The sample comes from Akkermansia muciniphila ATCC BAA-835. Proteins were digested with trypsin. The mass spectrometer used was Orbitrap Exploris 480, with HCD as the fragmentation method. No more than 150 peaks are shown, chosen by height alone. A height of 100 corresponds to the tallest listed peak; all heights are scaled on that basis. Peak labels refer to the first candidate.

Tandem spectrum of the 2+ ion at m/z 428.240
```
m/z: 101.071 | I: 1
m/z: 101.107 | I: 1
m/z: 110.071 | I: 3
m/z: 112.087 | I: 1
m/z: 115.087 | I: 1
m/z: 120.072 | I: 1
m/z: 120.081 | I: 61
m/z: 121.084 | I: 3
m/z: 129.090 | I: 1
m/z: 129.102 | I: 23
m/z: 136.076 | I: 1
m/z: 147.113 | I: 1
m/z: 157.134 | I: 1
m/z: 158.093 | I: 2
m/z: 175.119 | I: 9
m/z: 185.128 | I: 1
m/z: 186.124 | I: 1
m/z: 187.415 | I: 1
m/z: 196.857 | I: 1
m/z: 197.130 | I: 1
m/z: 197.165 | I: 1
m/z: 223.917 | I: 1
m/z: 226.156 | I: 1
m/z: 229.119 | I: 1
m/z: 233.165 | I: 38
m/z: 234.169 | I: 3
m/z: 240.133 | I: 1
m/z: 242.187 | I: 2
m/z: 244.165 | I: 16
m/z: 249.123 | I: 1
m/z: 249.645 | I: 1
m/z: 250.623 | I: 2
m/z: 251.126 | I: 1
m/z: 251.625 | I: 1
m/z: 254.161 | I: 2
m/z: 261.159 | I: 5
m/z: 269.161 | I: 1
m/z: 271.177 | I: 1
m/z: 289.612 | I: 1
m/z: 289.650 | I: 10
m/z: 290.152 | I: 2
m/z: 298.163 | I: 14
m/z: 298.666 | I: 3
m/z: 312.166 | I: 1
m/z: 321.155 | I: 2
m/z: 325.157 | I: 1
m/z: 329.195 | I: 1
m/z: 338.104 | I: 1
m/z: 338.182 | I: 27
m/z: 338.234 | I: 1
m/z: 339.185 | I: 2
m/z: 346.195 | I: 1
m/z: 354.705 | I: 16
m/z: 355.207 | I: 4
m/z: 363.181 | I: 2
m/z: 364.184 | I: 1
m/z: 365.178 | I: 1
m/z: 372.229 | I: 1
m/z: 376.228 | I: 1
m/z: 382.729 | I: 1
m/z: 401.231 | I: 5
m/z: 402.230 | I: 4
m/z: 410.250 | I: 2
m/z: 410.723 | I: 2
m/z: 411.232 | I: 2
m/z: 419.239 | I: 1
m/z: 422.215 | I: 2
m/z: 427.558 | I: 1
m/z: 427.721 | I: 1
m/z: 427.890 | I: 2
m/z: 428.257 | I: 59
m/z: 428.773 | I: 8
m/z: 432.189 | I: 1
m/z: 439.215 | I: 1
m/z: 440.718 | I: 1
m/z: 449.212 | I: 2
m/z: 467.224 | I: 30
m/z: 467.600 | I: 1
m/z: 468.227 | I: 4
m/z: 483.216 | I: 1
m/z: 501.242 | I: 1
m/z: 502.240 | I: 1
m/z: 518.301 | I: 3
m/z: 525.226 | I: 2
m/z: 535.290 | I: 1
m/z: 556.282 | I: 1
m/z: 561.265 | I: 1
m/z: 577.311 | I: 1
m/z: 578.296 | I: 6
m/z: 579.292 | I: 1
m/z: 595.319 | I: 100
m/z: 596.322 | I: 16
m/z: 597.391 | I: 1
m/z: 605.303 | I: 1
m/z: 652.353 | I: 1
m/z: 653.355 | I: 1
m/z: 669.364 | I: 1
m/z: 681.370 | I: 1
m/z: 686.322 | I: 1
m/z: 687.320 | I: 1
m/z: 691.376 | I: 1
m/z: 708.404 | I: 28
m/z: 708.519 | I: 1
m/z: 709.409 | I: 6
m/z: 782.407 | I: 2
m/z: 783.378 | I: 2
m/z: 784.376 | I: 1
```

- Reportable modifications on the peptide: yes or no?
  No modification to report.

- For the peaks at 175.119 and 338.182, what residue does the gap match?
  Observed 163.063, residue mass 163.063, matched to tyrosine (Y).

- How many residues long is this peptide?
  A total of 7 residues.

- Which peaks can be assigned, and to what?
  175.119 y1 +R, 338.182 y2 +Y, 595.319 y5 +LGS, 298.163 y5 2+, 708.404 y6 +L, 354.705 y6 2+, 261.159 b2 +FL, 518.301 b5 +LGS, 158.093 y1-NH3, 321.155 y2-NH3, 577.311 y5-H2O, 578.296 y5-NH3, 289.650 y5-NH3 2+, 691.376 y6-NH3, 346.195 y6-NH3 2+, 233.165 a2, 419.239 parent-H2O 2+, 112.087 imm. R-NH3, 120.081 imm. F, 136.076 imm. Y, 121.084 imm. F M+1, 234.169 a2 M+1, 290.152 y5-NH3 2+ M+1, 298.666 y5 2+ M+1, 339.185 y2 M+1, 355.207 y6 2+ M+1, 596.322 y5 M+1, 709.409 y6 M+1

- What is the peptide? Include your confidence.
    FLLGSYR 0.95

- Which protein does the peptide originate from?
  Uncharacterized protein (AMLFYP55_01152, A0A6N2UVU5), residues 245 to 251.